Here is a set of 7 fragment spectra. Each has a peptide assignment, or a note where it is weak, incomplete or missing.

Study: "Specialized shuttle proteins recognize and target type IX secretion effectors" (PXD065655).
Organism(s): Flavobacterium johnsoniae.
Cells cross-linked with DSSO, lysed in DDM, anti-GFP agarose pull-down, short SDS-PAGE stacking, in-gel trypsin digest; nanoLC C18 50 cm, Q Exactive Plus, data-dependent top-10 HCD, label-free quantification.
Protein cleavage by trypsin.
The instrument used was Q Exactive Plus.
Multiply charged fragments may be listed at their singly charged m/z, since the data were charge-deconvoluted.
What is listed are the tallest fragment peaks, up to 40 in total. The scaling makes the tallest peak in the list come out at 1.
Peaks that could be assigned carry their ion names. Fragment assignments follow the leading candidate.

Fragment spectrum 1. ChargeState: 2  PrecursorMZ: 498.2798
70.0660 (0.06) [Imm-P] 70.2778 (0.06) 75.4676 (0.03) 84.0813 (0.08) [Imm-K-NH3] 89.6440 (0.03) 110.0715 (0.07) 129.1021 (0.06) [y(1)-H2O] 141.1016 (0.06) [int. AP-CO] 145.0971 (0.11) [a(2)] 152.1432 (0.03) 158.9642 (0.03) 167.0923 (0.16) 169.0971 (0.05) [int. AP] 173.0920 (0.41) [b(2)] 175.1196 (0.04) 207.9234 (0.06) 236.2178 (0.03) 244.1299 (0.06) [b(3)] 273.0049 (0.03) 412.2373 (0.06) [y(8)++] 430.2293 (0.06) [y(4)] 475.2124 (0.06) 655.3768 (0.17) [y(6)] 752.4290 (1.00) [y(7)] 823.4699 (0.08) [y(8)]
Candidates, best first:
  TAAPPKPGEK, highly likely
Protein's organism: Flavobacterium johnsoniae
Order not fixed by the main ion series: T1-A2, P5-K6, P7-K10

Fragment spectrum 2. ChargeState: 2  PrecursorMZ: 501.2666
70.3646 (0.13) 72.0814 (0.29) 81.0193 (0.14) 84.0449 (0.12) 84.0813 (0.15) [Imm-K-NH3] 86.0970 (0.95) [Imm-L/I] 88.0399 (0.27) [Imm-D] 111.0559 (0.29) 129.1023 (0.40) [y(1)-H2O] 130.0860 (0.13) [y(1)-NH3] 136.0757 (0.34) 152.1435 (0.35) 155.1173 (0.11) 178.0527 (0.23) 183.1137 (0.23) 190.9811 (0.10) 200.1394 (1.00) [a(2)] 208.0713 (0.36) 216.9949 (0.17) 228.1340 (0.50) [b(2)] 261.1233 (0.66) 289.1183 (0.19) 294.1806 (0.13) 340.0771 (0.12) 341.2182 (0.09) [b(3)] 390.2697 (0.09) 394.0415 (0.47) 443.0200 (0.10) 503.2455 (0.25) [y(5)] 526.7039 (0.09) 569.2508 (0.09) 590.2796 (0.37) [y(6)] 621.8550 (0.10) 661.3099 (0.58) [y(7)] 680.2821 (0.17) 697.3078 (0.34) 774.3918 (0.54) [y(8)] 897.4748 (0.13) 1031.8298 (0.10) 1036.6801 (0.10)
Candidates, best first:
  NLLASPDGSK, highly likely
Order not fixed by the main ion series: N1-L2, P6-K10

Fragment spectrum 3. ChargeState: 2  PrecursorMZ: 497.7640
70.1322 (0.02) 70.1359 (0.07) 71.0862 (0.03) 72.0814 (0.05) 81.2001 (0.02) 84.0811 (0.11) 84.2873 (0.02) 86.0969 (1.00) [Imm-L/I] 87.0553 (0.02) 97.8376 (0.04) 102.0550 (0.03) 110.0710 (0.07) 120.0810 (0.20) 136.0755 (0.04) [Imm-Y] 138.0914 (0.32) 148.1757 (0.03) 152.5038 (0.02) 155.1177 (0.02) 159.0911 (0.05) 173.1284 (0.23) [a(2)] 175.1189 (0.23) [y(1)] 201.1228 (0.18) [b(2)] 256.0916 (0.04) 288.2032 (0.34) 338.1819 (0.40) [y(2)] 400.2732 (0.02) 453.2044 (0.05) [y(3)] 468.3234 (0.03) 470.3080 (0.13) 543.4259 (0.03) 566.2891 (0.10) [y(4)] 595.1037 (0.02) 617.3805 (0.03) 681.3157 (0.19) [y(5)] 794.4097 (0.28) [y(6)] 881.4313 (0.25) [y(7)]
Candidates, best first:
  LSLDLDYR, almost certain
Order not fixed by the main ion series: none

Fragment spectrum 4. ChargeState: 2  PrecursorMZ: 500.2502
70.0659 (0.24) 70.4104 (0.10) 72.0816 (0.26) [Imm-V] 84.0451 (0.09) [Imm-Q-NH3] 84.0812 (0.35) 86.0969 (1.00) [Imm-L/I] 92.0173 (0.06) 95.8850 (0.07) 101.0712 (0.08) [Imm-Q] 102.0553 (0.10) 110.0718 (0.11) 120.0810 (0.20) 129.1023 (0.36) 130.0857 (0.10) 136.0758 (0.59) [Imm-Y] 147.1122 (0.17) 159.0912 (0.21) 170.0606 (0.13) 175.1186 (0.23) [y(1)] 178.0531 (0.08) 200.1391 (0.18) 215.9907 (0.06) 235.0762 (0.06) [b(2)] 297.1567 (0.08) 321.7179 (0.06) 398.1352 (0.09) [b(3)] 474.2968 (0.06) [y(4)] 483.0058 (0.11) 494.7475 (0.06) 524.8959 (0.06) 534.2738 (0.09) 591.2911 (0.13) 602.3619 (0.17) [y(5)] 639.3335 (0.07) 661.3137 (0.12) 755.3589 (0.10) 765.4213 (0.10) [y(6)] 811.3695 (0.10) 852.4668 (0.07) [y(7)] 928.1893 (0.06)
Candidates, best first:
  M[Oxidation]SYQSVIR, almost certain
Protein's organism: Flavobacterium johnsoniae
Order not fixed by the main ion series: S5-I7

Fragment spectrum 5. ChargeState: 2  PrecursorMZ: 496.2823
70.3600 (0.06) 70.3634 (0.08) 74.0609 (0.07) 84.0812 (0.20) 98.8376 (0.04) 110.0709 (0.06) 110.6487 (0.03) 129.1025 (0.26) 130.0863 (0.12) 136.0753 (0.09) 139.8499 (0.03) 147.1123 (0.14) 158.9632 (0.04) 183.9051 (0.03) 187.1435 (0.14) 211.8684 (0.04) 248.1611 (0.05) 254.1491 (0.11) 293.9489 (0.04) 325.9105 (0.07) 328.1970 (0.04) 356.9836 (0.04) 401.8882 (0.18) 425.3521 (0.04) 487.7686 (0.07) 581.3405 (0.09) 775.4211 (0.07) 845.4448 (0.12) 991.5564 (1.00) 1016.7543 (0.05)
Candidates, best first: unassigned

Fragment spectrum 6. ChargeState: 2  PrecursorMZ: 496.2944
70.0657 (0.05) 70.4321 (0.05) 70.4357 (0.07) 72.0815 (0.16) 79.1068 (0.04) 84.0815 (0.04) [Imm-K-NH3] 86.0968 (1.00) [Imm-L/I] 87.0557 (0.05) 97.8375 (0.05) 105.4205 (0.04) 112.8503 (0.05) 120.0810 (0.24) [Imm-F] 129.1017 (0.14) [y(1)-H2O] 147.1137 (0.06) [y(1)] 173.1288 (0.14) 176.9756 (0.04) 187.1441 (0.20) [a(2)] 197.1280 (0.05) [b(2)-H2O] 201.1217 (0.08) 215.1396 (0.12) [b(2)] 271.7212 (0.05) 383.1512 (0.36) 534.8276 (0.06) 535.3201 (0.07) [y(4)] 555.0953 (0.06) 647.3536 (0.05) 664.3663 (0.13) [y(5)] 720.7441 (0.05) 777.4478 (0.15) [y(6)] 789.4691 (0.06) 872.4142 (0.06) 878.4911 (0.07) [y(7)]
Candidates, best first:
  LTLEFLQK, highly likely
Order not fixed by the main ion series: F5-Q7

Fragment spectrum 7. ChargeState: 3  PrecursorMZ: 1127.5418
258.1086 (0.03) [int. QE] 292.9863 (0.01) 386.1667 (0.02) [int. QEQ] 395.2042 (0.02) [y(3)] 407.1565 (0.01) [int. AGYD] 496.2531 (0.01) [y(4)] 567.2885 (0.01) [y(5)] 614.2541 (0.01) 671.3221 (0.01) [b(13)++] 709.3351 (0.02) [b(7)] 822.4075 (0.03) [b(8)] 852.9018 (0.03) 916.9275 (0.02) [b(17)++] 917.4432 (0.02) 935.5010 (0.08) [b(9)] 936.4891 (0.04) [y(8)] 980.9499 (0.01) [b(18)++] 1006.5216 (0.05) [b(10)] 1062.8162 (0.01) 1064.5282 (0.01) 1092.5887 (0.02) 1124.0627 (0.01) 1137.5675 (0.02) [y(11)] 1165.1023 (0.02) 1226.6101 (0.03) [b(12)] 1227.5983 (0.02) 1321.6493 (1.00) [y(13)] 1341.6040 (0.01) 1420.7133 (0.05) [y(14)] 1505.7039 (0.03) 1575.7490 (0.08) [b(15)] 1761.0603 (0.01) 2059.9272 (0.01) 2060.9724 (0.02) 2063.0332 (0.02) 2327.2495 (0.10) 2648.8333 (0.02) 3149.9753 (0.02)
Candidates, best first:
  TGALDHNLIAGYDYAQEQVPSGGSQLQATGYR, highly likely
Order not fixed by the main ion series: T1-N7, G11-Y12, Y14-A15, Q16-E17, P20-S21, G22-S24, Q25-Q27, G30-R32